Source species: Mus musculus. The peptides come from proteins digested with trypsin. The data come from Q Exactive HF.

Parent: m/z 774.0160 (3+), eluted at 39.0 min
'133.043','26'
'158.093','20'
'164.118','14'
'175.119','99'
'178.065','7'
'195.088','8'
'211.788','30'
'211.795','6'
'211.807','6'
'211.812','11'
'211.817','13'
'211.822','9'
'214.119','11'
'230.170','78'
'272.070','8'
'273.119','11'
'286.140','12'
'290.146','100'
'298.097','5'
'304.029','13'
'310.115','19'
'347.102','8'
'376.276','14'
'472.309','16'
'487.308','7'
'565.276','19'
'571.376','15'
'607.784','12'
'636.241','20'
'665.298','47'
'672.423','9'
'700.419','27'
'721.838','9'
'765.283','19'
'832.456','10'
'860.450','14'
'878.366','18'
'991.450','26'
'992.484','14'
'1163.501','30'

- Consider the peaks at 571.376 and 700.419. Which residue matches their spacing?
  The residue mass of glutamate (E) is 129.043, which matches the gap of 129.043.

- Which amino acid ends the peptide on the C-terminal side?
  Arginine [R].

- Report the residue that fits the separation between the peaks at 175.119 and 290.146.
  The spacing of 115.027 matches aspartate (D), whose residue mass is 115.027.

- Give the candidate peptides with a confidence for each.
  VNK(tmt)EC(cam)C(cam)HGDLLEC(cam)ADDR (0.99)

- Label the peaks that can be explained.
  133.043 → immonium C(cam)
158.093 → y1-NH3
175.119 → y1
195.088 → internal HG
214.119 → b2
230.170 → cleaved tag
273.119 → y2-NH3
286.140 → internal GDL
290.146 → y2
298.097 → internal C(cam)H
310.115 → y5-NH3²⁺
347.102 → internal C(cam)AD
472.309 → internal NK(tmt)
487.308 → internal K(tmt)E
571.376 → b3
607.784 → b8²⁺
636.241 → y5
665.298 → b9²⁺
672.423 → a4
700.419 → b4
721.838 → b10²⁺
765.283 → y6
832.456 → a5
860.450 → b5
878.366 → y7
991.450 → y8
1163.501 → y10

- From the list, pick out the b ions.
  b2, b3, b4, b5, b8, b9 and b10.

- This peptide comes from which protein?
  Albumin (Alb, P07724), residues 265 to 281.

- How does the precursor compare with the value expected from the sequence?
  The error is +0.7 ppm relative to the theoretical m/z of 774.0154.

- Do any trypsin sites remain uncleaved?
  The missed-cleavage count is 1, with no cut after K3.